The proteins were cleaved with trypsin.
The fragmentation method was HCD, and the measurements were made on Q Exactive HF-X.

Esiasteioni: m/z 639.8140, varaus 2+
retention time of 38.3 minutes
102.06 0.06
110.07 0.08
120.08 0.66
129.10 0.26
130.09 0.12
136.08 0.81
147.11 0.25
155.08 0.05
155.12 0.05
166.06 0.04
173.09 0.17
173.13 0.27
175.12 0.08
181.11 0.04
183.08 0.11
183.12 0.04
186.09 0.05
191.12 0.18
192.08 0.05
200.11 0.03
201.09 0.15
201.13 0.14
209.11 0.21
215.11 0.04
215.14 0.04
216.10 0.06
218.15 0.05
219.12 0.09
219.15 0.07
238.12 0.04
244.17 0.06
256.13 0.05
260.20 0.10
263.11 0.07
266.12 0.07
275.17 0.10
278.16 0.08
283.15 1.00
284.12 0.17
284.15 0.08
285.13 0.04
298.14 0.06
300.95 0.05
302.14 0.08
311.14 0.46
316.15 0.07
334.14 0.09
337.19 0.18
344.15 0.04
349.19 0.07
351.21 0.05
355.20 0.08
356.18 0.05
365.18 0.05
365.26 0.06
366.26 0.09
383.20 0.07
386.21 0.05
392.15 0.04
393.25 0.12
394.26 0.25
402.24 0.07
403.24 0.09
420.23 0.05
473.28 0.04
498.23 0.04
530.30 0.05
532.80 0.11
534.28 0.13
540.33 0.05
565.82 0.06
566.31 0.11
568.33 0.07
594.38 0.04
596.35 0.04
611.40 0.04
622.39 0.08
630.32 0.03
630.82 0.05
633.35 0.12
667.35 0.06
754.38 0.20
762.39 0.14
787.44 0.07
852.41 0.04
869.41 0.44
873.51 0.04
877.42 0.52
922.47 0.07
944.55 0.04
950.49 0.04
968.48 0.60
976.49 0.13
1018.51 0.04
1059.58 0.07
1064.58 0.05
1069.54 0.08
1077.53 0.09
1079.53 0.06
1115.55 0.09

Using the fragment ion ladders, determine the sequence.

The precursor m/z of 639.8140 at charge 2+ translates to a neutral mass of 1277.613 Da.

y-ion ladder, read starting at the C-terminus, from H2O plus a proton (19.018):
y1 147.11: +128.09 = K
y2 218.15: +71.04 = A
y3 275.17: +57.02 = G
y4 403.24: +128.07 = Q
y6 667.35: +264.11 = a gap, perhaps T + Y
y7 754.38: +87.03 = S
y8 869.41: +115.03 = D
y9 968.48: +99.07 = V
y10 1115.55: +147.07 = F
Spacing between the final y ion and MH+: 163.07 = Y

That gives YFVDS<264.11>QGAK; these steps do not settle the rest.

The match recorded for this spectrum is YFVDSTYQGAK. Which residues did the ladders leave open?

- TY: calculated 264.111, observed 264.11
Total: 1277.593 Da calculated, 1277.613 Da from the precursor.

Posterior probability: 0.99
Fragment ions: y1 147.11, y2 218.15, y3 275.17, y4 403.24, y6 667.35, y7 754.38, y8 869.41, y9 968.48, y10 1115.55, b2 311.14, y1-18 129.10, y1-17 130.09, y2-17 201.13, a2 283.15, int(QG) 186.09, int(VD) 215.11, int(VDS) 302.14, immonium F 120.08, immonium Y 136.08